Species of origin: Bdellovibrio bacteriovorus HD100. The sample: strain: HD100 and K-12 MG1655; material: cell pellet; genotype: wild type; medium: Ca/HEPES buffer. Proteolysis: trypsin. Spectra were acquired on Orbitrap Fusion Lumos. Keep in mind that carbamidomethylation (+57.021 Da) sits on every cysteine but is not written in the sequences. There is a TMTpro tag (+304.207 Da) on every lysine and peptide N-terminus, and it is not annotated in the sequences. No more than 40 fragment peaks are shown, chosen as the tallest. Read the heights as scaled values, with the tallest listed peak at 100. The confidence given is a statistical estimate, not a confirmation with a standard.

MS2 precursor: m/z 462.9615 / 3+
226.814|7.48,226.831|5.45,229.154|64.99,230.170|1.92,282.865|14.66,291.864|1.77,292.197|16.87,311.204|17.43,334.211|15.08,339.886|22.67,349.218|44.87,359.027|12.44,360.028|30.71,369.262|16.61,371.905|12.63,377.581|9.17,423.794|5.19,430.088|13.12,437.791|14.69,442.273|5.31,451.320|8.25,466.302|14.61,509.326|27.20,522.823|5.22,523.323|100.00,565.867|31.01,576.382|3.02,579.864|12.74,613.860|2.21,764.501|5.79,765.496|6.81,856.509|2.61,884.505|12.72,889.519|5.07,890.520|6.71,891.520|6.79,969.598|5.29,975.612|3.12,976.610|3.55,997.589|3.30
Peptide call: KHGNIPL (probable, 95%)
Chemical formula: C51[13C]14H109N13[15N]4O15
Intensity explained: 37%
Backbone bonds with an ion: 5 of 6
Protein match: Propionyl-CoA carboxylase beta chain (pccB, Q6MGR4)
Taxon: Bdellovibrio bacteriovorus
Measured neutral mass: 1385.863 Da
Order not fixed by the main ion series: P6-L7
Labelled peaks:
* 229.154 = y2 +PL
* 369.262 = b1^2+ +K
* 437.791 = b2^2+ +H
* 466.302 = b3^2+ +G
* 523.323 = b4^2+ +N
* 579.864 = b5^2+ +I